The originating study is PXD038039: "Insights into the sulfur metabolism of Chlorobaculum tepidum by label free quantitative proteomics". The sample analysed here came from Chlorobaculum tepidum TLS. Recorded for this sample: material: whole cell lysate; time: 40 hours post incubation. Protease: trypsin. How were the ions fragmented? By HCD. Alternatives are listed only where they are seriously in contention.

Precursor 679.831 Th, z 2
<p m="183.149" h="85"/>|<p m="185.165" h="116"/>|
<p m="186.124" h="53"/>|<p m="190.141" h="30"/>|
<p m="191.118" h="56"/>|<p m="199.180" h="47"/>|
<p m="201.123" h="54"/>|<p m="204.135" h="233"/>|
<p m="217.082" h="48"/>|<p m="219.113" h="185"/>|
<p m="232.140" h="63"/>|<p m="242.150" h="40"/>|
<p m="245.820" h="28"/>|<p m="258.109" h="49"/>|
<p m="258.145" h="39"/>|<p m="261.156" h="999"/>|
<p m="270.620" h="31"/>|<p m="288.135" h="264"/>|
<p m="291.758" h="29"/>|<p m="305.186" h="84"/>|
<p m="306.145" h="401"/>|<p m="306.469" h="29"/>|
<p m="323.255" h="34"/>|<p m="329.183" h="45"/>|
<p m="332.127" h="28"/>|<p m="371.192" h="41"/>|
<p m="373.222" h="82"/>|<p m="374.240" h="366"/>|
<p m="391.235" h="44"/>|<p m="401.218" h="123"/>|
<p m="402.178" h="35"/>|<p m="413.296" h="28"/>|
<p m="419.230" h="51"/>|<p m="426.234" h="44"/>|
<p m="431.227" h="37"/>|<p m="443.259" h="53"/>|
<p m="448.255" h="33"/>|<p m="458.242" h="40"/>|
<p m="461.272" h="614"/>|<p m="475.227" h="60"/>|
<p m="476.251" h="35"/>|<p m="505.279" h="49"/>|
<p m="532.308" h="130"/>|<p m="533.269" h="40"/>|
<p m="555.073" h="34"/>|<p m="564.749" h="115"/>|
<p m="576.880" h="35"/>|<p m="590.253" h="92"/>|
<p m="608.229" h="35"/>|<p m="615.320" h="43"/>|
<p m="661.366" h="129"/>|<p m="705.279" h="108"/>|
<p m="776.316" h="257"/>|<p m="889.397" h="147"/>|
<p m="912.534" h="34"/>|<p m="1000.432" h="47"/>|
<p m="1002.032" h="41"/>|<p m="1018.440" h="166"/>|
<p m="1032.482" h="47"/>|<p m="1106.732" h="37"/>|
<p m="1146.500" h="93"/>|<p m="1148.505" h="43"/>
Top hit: VLQELADDNEGR 0.99
Mods: none; Molecular formula: C55H91N17O23; Explained intensity: 20%; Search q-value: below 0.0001; From protein: START domain-containing protein (CT1170, Q8KD84); Protein's organism: Chlorobaculum tepidum
Fragment assignments: 185.165 -> a2, 232.140 -> y2, 475.227 -> y4, 564.749 -> y10-H2O(2+), 590.253 -> y5, 705.279 -> y6, 776.316 -> y7, 889.397 -> y8, 1000.432 -> y9-H2O, 1018.440 -> y9, 1146.500 -> y10